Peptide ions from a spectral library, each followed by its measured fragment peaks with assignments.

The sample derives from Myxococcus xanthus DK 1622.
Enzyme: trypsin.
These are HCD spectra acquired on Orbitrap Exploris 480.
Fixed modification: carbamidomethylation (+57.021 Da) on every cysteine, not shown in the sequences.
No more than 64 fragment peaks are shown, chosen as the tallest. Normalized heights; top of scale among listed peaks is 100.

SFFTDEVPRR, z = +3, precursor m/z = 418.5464
251.069 3
252.645 6
261.160 3
263.139 3
264.175 9 y4 2+
267.150 5
271.179 4
271.645 2
288.203 4
294.150 4
298.097 11
303.206 2
310.211 3
328.695 18 y5 2+
346.135 3
353.221 3
375.229 3
386.211 5 y6 2+
386.719 4
400.985 3
406.161 4
407.233 3
408.735 3
409.238 6
411.180 4
411.248 5 y3-NH3
415.215 2
428.273 6 y3
436.732 36 y7 2+
440.287 5
445.164 11
446.266 3
457.288 4
466.300 2
470.746 3
485.256 3
501.263 7 y8-H2O 2+
504.281 11
509.346 3
510.266 100 y8 2+
510.364 3
510.863 3
513.312 4
529.367 3
542.284 4
546.261 3
551.321 2
558.251 5
560.226 8
565.285 4
571.732 3
575.312 4
583.805 4 y9 2+
600.373 5
605.387 4
615.321 3
639.361 3 y5-NH3
651.335 20
652.329 14
675.353 2
676.408 3
677.409 4
754.388 3 y6-NH3
863.433 3
P(correct): 99%